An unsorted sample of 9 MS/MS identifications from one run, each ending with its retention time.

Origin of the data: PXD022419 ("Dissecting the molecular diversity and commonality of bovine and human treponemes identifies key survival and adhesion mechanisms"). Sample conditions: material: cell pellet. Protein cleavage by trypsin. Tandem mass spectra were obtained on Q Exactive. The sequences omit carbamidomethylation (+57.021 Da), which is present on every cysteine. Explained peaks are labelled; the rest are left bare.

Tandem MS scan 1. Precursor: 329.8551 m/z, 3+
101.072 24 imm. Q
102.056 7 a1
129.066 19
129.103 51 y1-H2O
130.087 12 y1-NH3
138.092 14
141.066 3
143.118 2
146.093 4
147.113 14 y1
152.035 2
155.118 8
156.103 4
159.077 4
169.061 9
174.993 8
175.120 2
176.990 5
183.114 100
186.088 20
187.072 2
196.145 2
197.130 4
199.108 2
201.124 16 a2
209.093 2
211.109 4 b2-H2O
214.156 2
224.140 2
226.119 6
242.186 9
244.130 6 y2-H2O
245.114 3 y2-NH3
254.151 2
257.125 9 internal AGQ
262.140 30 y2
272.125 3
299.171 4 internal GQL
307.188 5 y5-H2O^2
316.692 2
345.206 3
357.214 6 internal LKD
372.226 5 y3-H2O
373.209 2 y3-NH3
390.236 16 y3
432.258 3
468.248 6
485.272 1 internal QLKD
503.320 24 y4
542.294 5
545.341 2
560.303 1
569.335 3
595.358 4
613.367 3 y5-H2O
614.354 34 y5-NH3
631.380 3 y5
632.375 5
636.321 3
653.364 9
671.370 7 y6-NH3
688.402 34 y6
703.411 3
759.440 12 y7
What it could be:
1. EVAGQLKDK | 0.99
Looks chimeric with: TDAASLKER (3+, m/z 330.85): 175.120 -> y1; 432.258 -> y3; 545.341 -> y4; 632.375 -> y5; 703.411 -> y6
Recorded at 16.5 min

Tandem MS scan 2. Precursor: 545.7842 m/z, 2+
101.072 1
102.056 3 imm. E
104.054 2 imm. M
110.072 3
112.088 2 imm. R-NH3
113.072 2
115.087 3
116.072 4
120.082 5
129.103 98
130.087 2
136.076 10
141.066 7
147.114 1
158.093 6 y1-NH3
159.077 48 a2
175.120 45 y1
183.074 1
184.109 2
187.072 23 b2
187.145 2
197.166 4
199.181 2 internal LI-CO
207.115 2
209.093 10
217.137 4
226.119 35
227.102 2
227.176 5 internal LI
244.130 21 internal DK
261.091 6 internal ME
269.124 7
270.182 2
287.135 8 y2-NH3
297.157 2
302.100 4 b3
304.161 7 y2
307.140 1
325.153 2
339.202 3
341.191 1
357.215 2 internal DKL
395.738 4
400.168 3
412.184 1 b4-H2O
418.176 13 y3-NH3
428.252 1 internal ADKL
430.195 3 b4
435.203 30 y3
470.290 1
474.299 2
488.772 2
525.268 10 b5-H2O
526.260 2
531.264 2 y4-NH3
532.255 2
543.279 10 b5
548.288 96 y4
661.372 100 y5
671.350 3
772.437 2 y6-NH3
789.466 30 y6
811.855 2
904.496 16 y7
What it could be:
1. DADKLIMER | 0.99
Recorded at 33.2 min

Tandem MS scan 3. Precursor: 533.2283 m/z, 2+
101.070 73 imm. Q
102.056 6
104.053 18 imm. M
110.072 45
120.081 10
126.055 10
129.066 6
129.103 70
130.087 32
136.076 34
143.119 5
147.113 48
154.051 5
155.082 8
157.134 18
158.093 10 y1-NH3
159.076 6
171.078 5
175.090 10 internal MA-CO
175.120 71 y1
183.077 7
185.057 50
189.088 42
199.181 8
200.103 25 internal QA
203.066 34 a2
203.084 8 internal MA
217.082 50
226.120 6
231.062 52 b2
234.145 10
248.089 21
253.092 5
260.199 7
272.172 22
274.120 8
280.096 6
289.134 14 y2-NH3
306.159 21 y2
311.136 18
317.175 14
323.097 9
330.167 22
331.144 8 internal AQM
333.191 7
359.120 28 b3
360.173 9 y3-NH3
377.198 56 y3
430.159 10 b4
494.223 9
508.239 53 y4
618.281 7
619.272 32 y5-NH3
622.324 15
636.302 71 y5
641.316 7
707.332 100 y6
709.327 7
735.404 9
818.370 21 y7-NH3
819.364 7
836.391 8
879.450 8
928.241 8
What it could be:
1. DDQAQMAMR | 0.99
Recorded at 27.3 min

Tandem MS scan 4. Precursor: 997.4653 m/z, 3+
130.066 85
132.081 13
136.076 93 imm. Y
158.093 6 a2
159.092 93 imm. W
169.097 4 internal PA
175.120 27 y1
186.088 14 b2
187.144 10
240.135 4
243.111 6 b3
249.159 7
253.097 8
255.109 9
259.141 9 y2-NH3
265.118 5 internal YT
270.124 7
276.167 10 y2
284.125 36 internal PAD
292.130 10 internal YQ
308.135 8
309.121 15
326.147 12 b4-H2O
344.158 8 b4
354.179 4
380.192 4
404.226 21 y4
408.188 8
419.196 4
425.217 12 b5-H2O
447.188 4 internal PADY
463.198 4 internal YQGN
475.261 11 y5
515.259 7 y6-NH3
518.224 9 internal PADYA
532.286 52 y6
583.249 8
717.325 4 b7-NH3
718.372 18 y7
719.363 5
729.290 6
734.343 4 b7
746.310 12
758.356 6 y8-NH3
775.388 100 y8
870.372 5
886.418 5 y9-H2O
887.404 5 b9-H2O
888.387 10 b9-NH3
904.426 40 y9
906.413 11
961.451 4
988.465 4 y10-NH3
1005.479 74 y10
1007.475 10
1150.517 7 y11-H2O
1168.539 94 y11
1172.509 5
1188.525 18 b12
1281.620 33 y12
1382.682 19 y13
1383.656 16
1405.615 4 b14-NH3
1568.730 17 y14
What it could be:
1. ANGTVYQGNPADYAWTLYTEGWGAGATR | 0.99
Recorded at 77.8 min

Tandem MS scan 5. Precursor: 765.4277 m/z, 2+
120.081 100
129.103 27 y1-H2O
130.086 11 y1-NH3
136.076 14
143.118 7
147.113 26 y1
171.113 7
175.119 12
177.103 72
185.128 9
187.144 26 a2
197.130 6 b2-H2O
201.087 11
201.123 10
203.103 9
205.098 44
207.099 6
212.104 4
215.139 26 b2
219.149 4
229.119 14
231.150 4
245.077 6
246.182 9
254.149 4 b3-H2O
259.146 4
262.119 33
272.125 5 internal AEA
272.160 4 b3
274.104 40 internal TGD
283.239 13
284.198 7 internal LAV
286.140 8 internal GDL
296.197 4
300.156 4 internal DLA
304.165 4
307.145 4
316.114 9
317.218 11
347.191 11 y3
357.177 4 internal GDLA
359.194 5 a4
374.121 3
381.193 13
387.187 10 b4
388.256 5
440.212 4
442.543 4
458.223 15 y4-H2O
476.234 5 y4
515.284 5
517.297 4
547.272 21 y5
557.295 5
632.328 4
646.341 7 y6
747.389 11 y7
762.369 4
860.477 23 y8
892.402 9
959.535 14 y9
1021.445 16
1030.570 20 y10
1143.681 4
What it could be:
1. ITGDLAVLTVAEAEK | 0.99
Looks chimeric with: GFGFVEMEDEAAVK (2+, m/z 764.86): 205.098 -> b2; 246.182 -> y2; 262.119 -> b3; 317.218 -> y3; 388.256 -> y4; 517.297 -> y5; 632.328 -> y6; 892.402 -> y8; 1021.445 -> y9
Recorded at 58.5 min

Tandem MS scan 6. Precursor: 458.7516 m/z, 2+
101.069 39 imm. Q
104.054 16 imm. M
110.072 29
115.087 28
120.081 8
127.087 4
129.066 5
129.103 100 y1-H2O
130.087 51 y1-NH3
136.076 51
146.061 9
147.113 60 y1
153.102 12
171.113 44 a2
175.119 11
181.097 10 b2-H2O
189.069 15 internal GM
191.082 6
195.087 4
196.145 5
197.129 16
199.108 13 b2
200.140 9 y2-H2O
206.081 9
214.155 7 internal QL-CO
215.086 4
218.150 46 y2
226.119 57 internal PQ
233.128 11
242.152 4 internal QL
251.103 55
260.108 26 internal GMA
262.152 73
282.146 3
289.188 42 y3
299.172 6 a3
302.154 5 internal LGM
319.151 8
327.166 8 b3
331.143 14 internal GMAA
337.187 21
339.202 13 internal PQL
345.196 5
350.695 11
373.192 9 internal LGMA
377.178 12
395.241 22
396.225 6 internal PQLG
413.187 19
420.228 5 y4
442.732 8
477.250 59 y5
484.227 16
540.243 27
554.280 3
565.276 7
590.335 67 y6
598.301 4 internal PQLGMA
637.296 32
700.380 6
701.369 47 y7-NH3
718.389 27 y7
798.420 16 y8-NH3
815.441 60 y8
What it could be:
1. TPQLGMAAK | 0.99
Recorded at 28.6 min

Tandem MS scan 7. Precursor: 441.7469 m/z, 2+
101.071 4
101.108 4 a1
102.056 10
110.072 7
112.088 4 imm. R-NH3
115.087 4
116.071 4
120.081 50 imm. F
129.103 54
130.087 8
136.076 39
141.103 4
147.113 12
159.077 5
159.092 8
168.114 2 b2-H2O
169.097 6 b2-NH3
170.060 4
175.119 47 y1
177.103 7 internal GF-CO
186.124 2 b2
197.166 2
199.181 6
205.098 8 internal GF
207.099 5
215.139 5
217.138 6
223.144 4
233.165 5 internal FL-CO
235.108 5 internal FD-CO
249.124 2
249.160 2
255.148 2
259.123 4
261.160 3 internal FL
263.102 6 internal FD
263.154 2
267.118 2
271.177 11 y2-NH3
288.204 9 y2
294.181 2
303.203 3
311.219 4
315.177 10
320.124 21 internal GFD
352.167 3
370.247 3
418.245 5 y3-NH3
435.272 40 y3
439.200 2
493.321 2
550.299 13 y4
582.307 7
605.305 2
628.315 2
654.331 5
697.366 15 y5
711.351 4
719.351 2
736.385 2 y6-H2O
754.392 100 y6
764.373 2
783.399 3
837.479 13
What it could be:
1. KGFDFLR | 0.99
Recorded at 43.0 min

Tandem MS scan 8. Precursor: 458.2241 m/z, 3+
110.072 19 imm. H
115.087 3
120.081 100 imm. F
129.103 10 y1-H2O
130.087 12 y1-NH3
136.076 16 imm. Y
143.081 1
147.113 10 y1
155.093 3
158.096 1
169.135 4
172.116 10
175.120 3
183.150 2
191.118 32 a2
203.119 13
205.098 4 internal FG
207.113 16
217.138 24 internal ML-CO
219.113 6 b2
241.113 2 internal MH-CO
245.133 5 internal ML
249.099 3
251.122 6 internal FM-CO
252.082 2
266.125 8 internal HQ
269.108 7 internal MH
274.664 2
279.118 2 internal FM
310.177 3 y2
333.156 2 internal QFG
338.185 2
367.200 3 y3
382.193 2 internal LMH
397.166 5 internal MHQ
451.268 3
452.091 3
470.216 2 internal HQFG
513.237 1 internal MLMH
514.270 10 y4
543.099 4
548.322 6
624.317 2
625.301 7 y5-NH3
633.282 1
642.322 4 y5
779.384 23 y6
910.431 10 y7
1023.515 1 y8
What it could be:
1. AFMLMHQFGYK | 0.99
Recorded at 53.9 min

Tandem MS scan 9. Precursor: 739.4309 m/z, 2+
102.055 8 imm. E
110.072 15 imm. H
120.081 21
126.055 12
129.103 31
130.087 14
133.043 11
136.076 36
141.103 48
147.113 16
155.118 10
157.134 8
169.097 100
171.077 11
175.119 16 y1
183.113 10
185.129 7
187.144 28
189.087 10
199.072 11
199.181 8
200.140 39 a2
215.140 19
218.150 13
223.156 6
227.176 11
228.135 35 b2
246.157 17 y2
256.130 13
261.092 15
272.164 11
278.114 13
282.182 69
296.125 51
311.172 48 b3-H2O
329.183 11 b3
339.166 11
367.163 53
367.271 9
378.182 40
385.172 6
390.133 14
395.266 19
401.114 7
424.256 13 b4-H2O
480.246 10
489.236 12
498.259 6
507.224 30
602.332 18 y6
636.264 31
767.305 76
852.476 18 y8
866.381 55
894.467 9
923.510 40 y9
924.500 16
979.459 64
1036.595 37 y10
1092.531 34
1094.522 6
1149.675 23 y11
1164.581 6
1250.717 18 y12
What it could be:
1. NLTIIALHIGGEAR | 0.99
Looks chimeric with: ESPALLVMEECAK (2+, m/z 738.86): 147.113 -> y1; 218.150 -> y2; 378.182 -> y3; 385.172 -> b4; 498.259 -> b5; 507.224 -> y4; 636.264 -> y5; 767.305 -> y6; 866.381 -> y7; 979.459 -> y8
Recorded at 54.3 min